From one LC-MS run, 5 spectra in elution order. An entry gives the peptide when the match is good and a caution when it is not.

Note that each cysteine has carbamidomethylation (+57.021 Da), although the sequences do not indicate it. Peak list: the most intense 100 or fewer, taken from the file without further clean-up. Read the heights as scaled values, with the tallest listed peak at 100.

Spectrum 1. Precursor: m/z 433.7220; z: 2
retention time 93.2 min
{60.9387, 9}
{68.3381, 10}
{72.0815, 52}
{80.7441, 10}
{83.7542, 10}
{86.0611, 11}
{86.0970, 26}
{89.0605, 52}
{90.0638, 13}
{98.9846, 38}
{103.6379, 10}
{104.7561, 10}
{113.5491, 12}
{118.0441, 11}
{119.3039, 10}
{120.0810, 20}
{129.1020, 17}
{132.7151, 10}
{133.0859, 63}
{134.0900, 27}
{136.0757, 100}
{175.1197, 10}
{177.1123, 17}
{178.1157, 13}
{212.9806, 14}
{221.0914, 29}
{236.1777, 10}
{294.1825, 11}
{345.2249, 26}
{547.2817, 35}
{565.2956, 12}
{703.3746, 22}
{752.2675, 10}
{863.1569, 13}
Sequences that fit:
1) YGVSDGIR (confidence 95%)
Modified residues: none
Explained intensity: 41%
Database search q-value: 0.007
Explained peaks: V immonium (72.0815); L/I immonium (86.0970); Y immonium (136.0757); y1 (175.1197); b2 (221.0914); y3 (345.2249); y5 (547.2817); y7 (703.3746)

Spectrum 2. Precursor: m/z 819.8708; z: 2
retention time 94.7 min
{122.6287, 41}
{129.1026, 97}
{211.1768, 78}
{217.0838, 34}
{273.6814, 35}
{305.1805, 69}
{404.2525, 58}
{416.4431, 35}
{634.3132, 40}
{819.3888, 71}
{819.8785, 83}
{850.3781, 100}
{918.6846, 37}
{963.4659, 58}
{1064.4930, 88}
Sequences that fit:
1) SDDEKTITDDDVSAK (confidence 90%)
Modified residues: none
Explained intensity: 59%
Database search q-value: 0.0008
Protein's organism: Stylophora pistillata
Explained peaks: y1-H2O (129.1026); internal TD (217.0838); y3 (305.1805); y4 (404.2525); y6 (634.3132); y8 (850.3781); y9 (963.4659); y10 (1064.4930)

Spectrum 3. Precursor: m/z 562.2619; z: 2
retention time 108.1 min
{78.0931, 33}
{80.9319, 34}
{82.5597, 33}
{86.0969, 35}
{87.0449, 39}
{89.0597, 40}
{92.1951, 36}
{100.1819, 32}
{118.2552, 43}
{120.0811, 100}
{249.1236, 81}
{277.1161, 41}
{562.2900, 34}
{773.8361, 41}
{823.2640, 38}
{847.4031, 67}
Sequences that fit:
1) FEACVVEGGR (confidence 60%)
2) another sequence or form (confidence 40%)
Explained peaks: F immonium (120.0811); a2 (249.1236); b2 (277.1161); y8 (847.4031)

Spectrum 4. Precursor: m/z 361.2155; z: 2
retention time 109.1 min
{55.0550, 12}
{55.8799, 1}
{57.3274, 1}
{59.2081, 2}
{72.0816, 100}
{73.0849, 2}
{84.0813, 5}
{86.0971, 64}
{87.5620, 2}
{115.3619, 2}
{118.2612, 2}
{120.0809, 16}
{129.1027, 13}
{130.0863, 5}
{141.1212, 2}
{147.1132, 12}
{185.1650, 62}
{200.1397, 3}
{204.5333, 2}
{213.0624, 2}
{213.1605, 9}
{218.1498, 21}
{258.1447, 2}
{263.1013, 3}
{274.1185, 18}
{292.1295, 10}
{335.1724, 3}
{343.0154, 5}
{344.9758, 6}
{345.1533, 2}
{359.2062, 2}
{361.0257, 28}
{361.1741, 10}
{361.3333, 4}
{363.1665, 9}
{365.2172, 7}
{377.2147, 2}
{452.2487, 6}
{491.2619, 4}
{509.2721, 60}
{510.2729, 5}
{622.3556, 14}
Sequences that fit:
1) VLGSFAK (confidence 98%)
Modified residues: none
Explained intensity: 83%
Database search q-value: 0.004
Protein's organism: Stylophora pistillata
Explained peaks: V immonium (72.0816); V immonium+i (73.0849); K-NH3 immonium (84.0813); L/I immonium (86.0971); F immonium (120.0809); y1-H2O (129.1027); y1-NH3 (130.0863); y1 (147.1132); a2 (185.1650); y2-H2O (200.1397); b2 (213.1605); y2 (218.1498); internal LGS (258.1447); internal GSF-H2O (274.1185); internal GSF (292.1295); internal GSFA (363.1665); y3 (365.2172); y4 (452.2487); y5-H2O (491.2619); y5 (509.2721); y5+i (510.2729); y6 (622.3556)

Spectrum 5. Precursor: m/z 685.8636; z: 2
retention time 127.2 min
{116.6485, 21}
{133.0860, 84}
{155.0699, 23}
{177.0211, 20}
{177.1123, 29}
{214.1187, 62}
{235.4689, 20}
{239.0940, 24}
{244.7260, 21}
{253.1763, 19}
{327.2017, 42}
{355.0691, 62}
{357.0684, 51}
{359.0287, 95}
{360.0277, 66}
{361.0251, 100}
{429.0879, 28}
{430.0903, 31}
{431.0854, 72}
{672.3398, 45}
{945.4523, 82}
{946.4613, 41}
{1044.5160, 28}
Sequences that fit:
1) VNLVCLPQQGSR (confidence 90%)
Modified residues: only the fixed ones
Explained intensity: 28%
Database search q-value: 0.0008
Protein's organism: Stylophora pistillata
Explained peaks: b2 (214.1187); b3 (327.2017); y6 (672.3398); y8 (945.4523); y8+i (946.4613); y9 (1044.5160)

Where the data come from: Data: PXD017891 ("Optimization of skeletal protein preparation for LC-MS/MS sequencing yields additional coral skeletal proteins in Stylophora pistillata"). organism=Stylophora pistillata. Oxidatively cleaned skeleton powder decalcified in 0.5 M acetic acid, lyophilized, then desalted on 3 kDa filters or precipitated with acetone; soluble and insoluble fractions separated; S-trap trypsin digestion; nanoAcquity C18 nanoLC, Orbitrap Fusion Lumos DDA with HCD. Conditions of this sample: material: skeleton organic matrix; extract: water-insoluble organic matrix (ISOM). Cleaved with trypsin. Spectrometer: Orbitrap Fusion Lumos.